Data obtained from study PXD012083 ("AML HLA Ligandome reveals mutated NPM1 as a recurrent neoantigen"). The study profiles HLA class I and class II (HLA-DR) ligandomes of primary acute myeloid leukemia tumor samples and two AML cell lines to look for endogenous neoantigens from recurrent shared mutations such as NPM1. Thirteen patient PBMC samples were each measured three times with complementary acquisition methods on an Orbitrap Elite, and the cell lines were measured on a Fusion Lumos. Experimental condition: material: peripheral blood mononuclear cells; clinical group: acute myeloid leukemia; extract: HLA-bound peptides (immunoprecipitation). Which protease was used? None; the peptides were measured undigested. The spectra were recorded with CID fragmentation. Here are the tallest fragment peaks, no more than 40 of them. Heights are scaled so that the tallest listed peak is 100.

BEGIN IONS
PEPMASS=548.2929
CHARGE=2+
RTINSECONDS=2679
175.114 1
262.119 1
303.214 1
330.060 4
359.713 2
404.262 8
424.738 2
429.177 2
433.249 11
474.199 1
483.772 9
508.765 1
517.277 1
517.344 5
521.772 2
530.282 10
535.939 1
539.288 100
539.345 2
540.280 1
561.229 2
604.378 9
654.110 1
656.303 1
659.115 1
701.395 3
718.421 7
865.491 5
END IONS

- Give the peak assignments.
  303.214,y2 +KR
404.262,y3 +T
517.344,y4 +I
604.378,y5 +S
718.421,y6 +N
359.713,y6(2+)
865.491,y7 +F
433.249,y7(2+)
483.772,y8(2+) +T
701.395,y6-17
424.738,y7-17(2+)
474.199,b4-18
561.229,b5-18
539.288,precursor-18(2+)
262.119,int(FN)

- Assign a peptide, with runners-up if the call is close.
  1) ETFNSITKR (high)

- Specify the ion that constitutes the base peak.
  m/z: 539.288 | Ion: precursor-18(2+) | Description: the whole peptide after loss of water